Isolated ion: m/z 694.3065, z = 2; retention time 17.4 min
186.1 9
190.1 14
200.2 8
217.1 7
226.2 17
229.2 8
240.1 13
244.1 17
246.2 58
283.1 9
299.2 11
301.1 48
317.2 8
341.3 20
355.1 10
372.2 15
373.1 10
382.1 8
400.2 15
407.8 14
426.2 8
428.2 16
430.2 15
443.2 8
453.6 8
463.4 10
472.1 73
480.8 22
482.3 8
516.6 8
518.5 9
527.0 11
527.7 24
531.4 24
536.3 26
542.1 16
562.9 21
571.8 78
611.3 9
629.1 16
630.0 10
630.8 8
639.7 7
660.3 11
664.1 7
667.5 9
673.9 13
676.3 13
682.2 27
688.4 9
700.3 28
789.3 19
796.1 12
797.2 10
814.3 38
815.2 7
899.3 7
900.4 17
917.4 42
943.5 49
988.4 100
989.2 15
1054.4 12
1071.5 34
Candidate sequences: {"PQDSGGSANEQAVQ": "very strong, 99%"}
Modifications: none
Molecular formula: C54H86N18O25
Monoisotopic mass: 1386.6012 Da
Mass error: -1.9 ppm
Matched intensity: 31%
Bond coverage: 9 of 13
Taxon: Mus musculus
Observed mass: 1386.598 Da
Peak annotations: 226.2 is b(2); 229.2 is y(2)-NH3; 246.2 is y(2); 299.2 is y(3)-H2O; 317.2 is y(3); 341.3 is b(3); 400.2 is a(4); 428.2 is b(4); 542.1 is b(6); 611.3 is b(7)-H2O; 682.2 is b(8)-H2O; 688.4 is y(6); 700.3 is b(8); 814.3 is b(9); 815.2 is b(9) 13C; 943.5 is b(10); 1054.4 is b(11)-NH3; 1071.5 is b(11)

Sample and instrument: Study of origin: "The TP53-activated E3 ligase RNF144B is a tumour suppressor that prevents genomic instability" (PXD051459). Organism(s): Mus musculus. Sample details: material: oncogene-expressing (E1A, HRas G12V) mouse embryonic fibroblasts; genotype: control shRNA (Renilla); medium: DMEM with 10% FBS. Peptides were produced with trypsin as the protease. The instrument was Orbitrap Eclipse, and the fragmentation method was HCD. Fragment tolerance: 0.5 m/z.